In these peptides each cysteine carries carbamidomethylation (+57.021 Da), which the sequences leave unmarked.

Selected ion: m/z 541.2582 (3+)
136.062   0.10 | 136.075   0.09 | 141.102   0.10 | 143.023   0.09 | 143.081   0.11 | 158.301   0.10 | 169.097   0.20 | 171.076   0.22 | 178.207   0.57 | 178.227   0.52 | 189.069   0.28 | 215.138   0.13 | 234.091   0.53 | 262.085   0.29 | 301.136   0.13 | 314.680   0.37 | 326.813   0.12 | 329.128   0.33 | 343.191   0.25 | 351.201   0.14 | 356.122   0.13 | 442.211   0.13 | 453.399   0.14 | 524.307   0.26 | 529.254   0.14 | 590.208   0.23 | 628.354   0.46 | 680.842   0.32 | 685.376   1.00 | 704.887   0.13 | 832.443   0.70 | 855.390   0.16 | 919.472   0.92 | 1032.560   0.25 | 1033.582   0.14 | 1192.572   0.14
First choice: CTPACISFGPK(gg)NR (confidence 99%)
PTMs: a diglycine remnant of ubiquitin on K11; Formula: C67H108N22O21S2; Cleavages seen: 6 of 12; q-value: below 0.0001; Protein: Heat shock 70 kDa protein 4 (HSPA4, P34932); Taxon: Homo sapiens; Stretches of unproven order: C1-T2, P3-C5, P10-R13
Peak labels: 685.376 is y(5) | 919.472 is y(7) | 832.443 is y(6) | 234.091 is a(2) | 628.354 is y(4) | 314.680 is y(4)²⁺ | 329.128 is int. PAC | 680.842 is y(11)²⁺ | 262.085 is b(2) | 1032.560 is y(8) | 343.191 is y(5)²⁺ | 590.208 is b(5) | 169.097 is int. PA | 442.211 is int. PACI | 141.102 is int. PA-CO

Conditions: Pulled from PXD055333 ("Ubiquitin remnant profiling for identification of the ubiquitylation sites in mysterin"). Taxonomy: Homo sapiens. Conditions of this sample: strain: HEK293T; material: cells; genotype: mysterin wild type overexpression; extract: K-ε-GG ubiquitin remnant peptide enrichment. Protease: trypsin. The mass spectrometer used was Orbitrap Fusion Lumos, with HCD as the fragmentation method.